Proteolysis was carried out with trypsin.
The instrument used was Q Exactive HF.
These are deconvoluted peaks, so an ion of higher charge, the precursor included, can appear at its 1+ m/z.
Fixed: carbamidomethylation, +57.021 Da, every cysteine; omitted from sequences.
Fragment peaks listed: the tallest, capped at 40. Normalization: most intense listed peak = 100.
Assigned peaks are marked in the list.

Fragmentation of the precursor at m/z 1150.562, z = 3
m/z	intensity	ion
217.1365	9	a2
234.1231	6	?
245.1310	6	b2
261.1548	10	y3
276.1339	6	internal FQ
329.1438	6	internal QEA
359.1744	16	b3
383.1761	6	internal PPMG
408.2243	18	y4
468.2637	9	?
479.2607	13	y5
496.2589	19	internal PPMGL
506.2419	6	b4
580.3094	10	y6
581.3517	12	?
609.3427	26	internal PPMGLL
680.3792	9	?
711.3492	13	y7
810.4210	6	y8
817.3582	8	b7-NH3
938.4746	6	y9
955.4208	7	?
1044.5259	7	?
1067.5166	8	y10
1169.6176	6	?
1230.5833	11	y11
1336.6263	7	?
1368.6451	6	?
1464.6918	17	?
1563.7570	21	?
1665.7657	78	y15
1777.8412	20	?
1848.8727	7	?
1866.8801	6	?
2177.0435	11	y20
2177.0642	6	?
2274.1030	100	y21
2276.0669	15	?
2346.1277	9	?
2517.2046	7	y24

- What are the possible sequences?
  MLNFQEAVTAAPPMGLLPNSHYEQVMTAFGGK
Certainty: 99%

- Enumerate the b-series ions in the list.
  b2, b3 and b4.

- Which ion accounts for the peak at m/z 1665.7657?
  The ion y15 gives the peak at m/z 1665.7657; it corresponds to the last 15 residues (PNSHYEQVMTAFGGK), charge 1+.

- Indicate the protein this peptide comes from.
  2-hydroxyacyl-CoA lyase 1 (Hacl1, A0A9J7F2L4), residues 494 to 525; the same sequence is also encoded elsewhere (other genes: 1).